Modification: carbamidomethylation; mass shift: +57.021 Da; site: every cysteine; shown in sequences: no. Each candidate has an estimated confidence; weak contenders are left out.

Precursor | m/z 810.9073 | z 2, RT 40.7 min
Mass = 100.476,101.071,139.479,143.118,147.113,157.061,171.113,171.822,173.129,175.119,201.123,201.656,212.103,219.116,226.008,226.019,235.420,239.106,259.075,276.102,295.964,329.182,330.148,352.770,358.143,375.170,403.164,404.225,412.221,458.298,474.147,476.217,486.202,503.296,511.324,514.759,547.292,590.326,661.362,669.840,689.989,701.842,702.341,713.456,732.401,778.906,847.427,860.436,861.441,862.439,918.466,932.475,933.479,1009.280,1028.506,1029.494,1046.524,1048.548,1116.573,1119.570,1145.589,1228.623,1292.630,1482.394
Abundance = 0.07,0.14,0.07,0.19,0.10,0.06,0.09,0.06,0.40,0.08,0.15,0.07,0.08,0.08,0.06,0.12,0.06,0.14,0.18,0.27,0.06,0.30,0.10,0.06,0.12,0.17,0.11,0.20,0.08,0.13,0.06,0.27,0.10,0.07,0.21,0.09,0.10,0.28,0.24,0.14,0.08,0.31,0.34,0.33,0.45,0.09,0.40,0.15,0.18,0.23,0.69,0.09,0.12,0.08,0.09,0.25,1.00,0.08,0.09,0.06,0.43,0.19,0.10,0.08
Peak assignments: y(1) +R (175.119) | y(4) +GAT (404.225) | y(5) +V (503.296) | y(6) +S (590.326) | y(7) +A (661.362) | y(8) +A (732.401) | y(9) +D (847.427) | y(10) +A (918.466) | y(11) +Q (1046.524) | y(12) +V (1145.589) | y(13) +M[Oxidation] (1292.630) | b(2) +TV (201.123) | b(3) +Q (329.182) | b(4) +M[Oxidation] (476.217) | y(11)-H2O (1028.506) | y(11)-NH3 (1029.494) | y(11)-H2O 2+ (514.759) | y(13)-CH4SO (1228.623) | y(14)-H2O 2+ (701.842) | b(4)-CH4SO (412.221) | a(2) (173.129) | parent-CH4SO 2+ (778.906) | int(QM[Oxidation]) (276.102) | int(VQM[Oxidation]) (375.170) | imm Q (101.071) | y(14)-H2O 2+ iso1 (702.341)
Peptide call: TVQM[Oxidation]VQADAASVGATR (0.99)
Modified residues: oxidation on M4
Theoretical neutral mass: 1619.7937 Da
Precursor error: +3.9 ppm
Matched intensity: 63%
Bonds covered: 12 of 15

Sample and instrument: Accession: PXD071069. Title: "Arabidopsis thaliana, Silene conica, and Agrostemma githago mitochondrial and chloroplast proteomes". Sample details: organism: Arabidopsis thaliana; strain: Col-0; material: purified chloroplasts from rosette leaves; time: about 9 weeks after sowing; medium: potting mix, short day (10 h light); extract: PreOmics iST lysis, S-trap tryptic digest. Enzyme used for proteolysis: trypsin. Acquisition: HCD on Q Exactive HF.